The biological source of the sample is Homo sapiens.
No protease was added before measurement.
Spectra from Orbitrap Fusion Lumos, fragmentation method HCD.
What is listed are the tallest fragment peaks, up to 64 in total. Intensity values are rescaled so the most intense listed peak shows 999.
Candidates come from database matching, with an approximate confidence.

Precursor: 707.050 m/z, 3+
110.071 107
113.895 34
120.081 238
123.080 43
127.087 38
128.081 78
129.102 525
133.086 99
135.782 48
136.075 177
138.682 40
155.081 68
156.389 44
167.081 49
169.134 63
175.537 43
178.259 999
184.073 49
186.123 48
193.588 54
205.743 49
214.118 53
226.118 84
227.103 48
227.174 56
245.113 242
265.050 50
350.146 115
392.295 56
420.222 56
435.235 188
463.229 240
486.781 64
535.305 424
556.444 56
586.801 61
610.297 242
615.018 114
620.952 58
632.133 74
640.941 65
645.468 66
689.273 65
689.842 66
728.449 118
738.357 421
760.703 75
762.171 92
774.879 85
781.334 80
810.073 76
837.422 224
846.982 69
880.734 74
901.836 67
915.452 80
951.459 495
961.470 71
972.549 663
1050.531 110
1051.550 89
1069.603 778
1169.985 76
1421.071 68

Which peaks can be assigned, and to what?
245.113 -> y(2) | 972.549 -> y(8) | 486.781 -> y(8)²⁺ | 1069.603 -> y(9) | 535.305 -> y(9)²⁺ | 350.146 -> b(3) | 463.229 -> b(4) | 610.297 -> b(5) | 738.357 -> b(6) | 837.422 -> b(7) | 951.459 -> b(8) | 1050.531 -> b(9) | 227.103 -> y(2)-H2O | 435.235 -> a(4) | 186.123 -> int VN-CO | 214.118 -> int VN | 728.449 -> int PVIRVY | 110.071 -> imm(H) | 120.081 -> imm(F) | 136.075 -> imm(Y)

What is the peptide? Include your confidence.
[-17.0265]-QTHIFQVNVPPVIRVYPE
Confidence in the match: confident, 99%

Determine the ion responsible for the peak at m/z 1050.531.
The peak at m/z 1050.531 is assigned to b(9), which represents the first 9 residues (QTHIFQVNV), charge 1+.

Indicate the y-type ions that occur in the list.
y2, y8 and y9.